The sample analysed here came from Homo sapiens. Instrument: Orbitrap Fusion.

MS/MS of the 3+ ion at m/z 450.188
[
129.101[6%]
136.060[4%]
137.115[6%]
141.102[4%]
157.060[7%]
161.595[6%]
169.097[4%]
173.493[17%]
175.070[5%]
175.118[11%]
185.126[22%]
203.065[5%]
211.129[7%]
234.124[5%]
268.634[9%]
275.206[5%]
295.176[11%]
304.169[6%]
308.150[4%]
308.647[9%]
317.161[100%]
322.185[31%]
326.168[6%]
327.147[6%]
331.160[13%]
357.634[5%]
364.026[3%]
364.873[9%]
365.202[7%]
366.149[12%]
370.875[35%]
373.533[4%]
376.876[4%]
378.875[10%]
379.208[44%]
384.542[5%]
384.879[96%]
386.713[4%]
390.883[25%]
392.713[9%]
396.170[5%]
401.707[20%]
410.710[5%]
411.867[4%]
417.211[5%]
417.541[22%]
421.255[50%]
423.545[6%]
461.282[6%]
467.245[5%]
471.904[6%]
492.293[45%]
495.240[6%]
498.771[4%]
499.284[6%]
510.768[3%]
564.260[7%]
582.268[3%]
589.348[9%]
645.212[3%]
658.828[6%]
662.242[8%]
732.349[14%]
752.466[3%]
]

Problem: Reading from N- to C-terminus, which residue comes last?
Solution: Arginine, symbol R.

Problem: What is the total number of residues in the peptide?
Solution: It contains 10 residues.

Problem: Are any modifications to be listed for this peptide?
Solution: Yes, list carbamidomethylation on C1, a heavy SILAC label on R2, phosphorylation on S3, phosphorylation on S5 and a heavy SILAC label on R10.

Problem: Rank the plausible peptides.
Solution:
- C(cam)R(+10)S(ph)VS(ph)PAVHR(+10) (secure)

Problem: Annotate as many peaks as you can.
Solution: 421.255 -> y3, 492.293 -> y4, 322.185 -> y2, 185.126 -> y1, 295.176 -> y5²⁺, 589.348 -> y5, 662.242 -> b5-H3PO4, 211.129 -> y3²⁺, 161.595 -> y2²⁺, 495.240 -> b4-H3PO4, 327.147 -> b2, 396.170 -> b3-H3PO4

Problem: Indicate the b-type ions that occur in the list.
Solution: b2.